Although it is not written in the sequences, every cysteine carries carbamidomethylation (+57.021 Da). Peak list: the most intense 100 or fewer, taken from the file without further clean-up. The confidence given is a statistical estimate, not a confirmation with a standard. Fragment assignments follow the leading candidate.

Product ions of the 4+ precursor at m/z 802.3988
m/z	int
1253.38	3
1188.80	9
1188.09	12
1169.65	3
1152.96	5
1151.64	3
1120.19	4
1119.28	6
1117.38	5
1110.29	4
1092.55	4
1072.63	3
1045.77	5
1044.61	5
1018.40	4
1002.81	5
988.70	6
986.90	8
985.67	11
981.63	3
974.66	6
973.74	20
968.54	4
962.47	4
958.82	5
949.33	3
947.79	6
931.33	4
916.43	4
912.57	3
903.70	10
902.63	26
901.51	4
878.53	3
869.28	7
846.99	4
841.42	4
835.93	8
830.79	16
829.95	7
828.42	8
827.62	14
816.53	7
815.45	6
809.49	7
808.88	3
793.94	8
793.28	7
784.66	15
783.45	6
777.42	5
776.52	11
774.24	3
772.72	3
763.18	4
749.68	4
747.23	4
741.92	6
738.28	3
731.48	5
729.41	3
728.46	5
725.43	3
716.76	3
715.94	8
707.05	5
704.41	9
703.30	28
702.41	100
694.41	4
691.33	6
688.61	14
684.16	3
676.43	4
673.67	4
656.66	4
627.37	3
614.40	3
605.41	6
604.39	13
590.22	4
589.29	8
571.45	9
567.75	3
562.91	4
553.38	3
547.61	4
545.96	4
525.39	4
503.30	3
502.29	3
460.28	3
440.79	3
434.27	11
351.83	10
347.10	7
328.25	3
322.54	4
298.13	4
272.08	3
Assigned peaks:
351.83: y6++ or b7-H2O++
702.41: y6
703.30: y6 13C
835.93: b25+++
902.63: y8 or b17++
973.74: y9
974.66: y9 13C
1044.61: y10
Shortlist:
1) HLGLPDSVTVCHDIAGMGNTSAASIPIAMDR (prob. 90%)
Precursor error: +10.7 ppm
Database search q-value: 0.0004
Precursor neutral mass: 3205.566 Da

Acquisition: The sample analysed here came from Cutibacterium granulosum DSM 20700. Digested with trypsin. Measured on Orbitrap Fusion Lumos (CID). Expect fragment mass errors of up to 0.5 m/z.